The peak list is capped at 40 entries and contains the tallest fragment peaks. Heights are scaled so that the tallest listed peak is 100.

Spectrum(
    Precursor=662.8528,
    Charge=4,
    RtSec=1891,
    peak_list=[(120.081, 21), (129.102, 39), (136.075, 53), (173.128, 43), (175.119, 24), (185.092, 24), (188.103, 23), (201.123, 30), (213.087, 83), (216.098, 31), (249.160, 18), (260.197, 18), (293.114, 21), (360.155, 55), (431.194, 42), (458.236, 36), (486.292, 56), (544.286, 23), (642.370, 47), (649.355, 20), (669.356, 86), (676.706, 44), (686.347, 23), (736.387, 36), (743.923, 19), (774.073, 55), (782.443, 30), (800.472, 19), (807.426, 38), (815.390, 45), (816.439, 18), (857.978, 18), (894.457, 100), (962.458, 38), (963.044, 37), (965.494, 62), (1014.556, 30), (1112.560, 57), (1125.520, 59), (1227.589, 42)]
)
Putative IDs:
#1 NTIYECPLDLSQDKIDRIVTRR (confidence 90%)
Mass error: +2.6 ppm
Matched intensity: 26%
From protein: CTP synthase (pyrG, B2ULX0)
Protein's organism: Akkermansia muciniphila
Residues the ladder does not order: N1-T2, Y4-E5, P7-L8, S11-R21
Ions assigned: 175.119 -> y1 +R; 743.923 -> y12++; 800.472 -> y13++ +L; 857.978 -> y14++ +D; 963.044 -> y16++ +PL; 642.370 -> y16+++; 1014.556 -> y17++ +C; 676.706 -> y17+++; 774.073 -> y19+++ +YE; 216.098 -> b2 +NT; 188.103 -> a2; 136.075 -> imm Y

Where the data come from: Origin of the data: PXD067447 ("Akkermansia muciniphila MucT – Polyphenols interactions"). Organism(s): Akkermansia muciniphila ATCC BAA-835. Recorded for this sample: strain: MucT (ATCC BAA-835); material: cells; medium: basal medium; treatment: vehicle control; time: 21 h. Enzyme: trypsin. The fragmentation method was HCD, and the measurements were made on Orbitrap Exploris 480.